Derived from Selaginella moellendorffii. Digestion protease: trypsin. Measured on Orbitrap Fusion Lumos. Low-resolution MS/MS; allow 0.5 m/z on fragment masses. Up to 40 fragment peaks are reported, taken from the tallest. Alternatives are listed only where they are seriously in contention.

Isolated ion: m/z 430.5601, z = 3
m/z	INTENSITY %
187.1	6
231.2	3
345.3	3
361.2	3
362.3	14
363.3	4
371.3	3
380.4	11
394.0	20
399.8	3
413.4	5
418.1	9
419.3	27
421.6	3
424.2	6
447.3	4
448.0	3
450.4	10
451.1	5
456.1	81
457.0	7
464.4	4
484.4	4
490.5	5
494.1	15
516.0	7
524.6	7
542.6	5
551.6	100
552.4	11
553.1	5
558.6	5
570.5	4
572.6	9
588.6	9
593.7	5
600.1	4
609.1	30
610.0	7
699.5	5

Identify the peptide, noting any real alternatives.
1. NKHPNEFYLK (prob. 99%)

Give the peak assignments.
mz,ion
380.4,b(3)
456.1,y(7)^2+
572.6,b(9)^2+
588.6,y(9)^2+
699.5,y(5)

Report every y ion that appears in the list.
y5, y7 and y9.